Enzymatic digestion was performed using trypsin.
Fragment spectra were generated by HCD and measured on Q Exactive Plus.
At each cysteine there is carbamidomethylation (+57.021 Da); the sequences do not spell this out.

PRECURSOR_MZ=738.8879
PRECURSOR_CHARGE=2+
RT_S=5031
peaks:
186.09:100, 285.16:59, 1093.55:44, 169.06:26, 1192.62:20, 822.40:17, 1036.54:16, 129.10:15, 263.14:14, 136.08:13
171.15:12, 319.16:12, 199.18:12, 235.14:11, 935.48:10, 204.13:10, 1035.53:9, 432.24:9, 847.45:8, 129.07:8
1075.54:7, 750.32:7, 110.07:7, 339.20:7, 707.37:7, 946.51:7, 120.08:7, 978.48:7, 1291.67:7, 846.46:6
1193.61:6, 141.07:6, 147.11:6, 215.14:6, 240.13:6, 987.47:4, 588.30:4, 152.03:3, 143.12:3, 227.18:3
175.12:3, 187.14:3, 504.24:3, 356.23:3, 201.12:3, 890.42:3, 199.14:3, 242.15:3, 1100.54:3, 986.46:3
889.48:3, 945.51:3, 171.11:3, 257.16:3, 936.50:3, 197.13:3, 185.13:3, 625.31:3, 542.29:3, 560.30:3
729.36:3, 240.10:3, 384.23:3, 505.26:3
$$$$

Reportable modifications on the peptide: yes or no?
Yep: deamidation on N12.

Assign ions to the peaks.
120.08 is immonium F, 129.10 is y1-H2O, 147.11 is y1, 169.06 is b2-NH3, 171.15 is int. VV-CO, 186.09 is b2, 187.14 is int. TI-CO, 197.13 is int. TI-H2O, 199.14 is int. VV, 204.13 is y2, 215.14 is int. TI, 242.15 is int. QL, 257.16 is a3, 285.16 is b3, 319.16 is y3, 356.23 is a4, 384.23 is b4, 432.24 is y4, 504.24 is int. IDFQ, 542.29 is b6, 560.30 is y5, 588.30 is y11-NH3(2+), 707.37 is y6, 822.40 is y7, 935.48 is y8, 1036.54 is y9, 1075.54 is y10-H2O, 1093.55 is y10, 1192.62 is y11, 1291.67 is y12

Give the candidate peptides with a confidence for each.
- GQVVGTIDFQLN(deam)GK, probability 0.99

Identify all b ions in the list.
b2, b3, b4 and b6.